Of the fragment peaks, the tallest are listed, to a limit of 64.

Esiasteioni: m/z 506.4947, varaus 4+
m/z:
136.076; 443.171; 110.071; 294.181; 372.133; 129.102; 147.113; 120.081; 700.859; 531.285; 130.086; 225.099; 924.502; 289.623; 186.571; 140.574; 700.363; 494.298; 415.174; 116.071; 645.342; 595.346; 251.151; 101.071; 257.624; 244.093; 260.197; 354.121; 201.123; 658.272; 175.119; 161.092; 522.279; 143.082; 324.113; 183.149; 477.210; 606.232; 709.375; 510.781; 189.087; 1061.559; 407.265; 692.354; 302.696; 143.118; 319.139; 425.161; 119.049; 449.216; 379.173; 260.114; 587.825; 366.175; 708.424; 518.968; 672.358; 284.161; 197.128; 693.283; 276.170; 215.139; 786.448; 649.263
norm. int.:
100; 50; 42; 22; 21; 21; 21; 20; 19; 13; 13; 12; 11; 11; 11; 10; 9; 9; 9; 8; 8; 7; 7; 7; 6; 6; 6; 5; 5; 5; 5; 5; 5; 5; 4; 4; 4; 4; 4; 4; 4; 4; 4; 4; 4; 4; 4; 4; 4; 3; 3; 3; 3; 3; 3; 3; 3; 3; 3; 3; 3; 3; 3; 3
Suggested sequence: HSM[Oxidation]AYQDLHSEITSLFK
Conf.: 0.99
Modifications: oxidation on M3
Monoisotopic mass: 2021.9517 Da
Cleavages seen: 14 of 16
Explained peaks: y(1) +K at 147.113, y(2) +F at 294.181, y(3) +L at 407.265, y(4) +S at 494.298, y(5) +T at 595.346, y(6) +I at 708.424, y(8) +SE at 924.502, y(9) +H at 1061.559, y(9)^2+ at 531.285, y(10)^2+ +L at 587.825, y(11)^2+ +D at 645.342, y(12)^2+ +Q at 709.375, b(2) +HS at 225.099, b(3) +M[Oxidation] at 372.133, b(3)^2+ at 186.571, b(4) +A at 443.171, b(5) +Y at 606.232, b(7)^2+ +QD at 425.161, b(11)^2+ at 658.272, y(1)-H2O at 129.102, y(1)-NH3 at 130.086, y(2)-H2O at 276.170, y(9)-H2O^2+ at 522.279, y(12)-H2O^2+ at 700.363, y(12)-NH3^2+ at 700.859, b(3)-H2O at 354.121, b(4)-CH4SO at 379.173, b(11)-H2O^2+ at 649.263, a(4) at 415.174, int. TS-CO at 161.092, int. TS at 189.087, int. IT-H2O at 197.128, int. SL at 201.123, int. IT at 215.139, int. QD at 244.093, int. LH at 251.151, int. DLH at 366.175, Imm-Q at 101.071, Imm-H at 110.071, Imm-F at 120.081, Imm-Y at 136.076

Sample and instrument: Species in the dataset: Homo sapiens and Mus musculus. Conditions of this sample: material: pancreatic islets. The proteins were cleaved with trypsin. Data were collected with HCD fragmentation on Q Exactive.